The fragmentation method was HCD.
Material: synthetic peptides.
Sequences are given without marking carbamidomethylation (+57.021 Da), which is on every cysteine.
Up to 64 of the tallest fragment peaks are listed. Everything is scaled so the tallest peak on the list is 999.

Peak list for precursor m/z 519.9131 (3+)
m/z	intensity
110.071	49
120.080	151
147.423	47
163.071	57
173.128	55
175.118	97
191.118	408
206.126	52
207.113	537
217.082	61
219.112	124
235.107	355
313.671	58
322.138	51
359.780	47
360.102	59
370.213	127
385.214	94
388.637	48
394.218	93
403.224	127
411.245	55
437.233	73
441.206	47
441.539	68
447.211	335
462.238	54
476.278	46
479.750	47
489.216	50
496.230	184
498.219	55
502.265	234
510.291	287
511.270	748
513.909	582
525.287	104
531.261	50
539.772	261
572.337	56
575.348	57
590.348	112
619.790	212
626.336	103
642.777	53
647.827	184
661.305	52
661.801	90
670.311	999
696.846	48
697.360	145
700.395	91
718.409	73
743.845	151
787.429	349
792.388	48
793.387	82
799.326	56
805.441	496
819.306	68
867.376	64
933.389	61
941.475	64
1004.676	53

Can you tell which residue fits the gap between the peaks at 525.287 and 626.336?
Taking the difference yields 101.049, in agreement with threonine (T), residue mass 101.048.

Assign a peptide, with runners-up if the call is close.
- AFTCHSDLTNHVR 99%

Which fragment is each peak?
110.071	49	imm H
120.080	151	imm F
147.423	47	unassigned
163.071	57	unassigned
173.128	55	unassigned
175.118	97	y1
191.118	408	a2
206.126	52	y3++
207.113	537	unassigned
217.082	61	unassigned
219.112	124	b2
235.107	355	unassigned
313.671	58	y5++
322.138	51	unassigned
359.780	47	unassigned
360.102	59	unassigned
370.213	127	y6++
385.214	94	unassigned
388.637	48	unassigned
394.218	93	y3-NH3
403.224	127	unassigned
411.245	55	y3
437.233	73	unassigned
441.206	47	unassigned
441.539	68	unassigned
447.211	335	y11+++
462.238	54	y8-H2O++
476.278	46	unassigned
479.750	47	unassigned
489.216	50	unassigned
496.230	184	y12+++
498.219	55	unassigned
502.265	234	unassigned
510.291	287	unassigned
511.270	748	unassigned
513.909	582	p-H2O+++
525.287	104	y4
531.261	50	y9-NH3++
539.772	261	y9++
572.337	56	unassigned
575.348	57	unassigned
590.348	112	unassigned
619.790	212	y10++
626.336	103	y5
642.777	53	b11++
647.827	184	unassigned
661.305	52	y11-H2O++
661.801	90	y11-NH3++
670.311	999	y11++
696.846	48	unassigned
697.360	145	unassigned
700.395	91	unassigned
718.409	73	unassigned
743.845	151	y12++
787.429	349	unassigned
792.388	48	unassigned
793.387	82	unassigned
799.326	56	unassigned
805.441	496	unassigned
819.306	68	b7
867.376	64	unassigned
933.389	61	unassigned
941.475	64	y8
1004.676	53	unassigned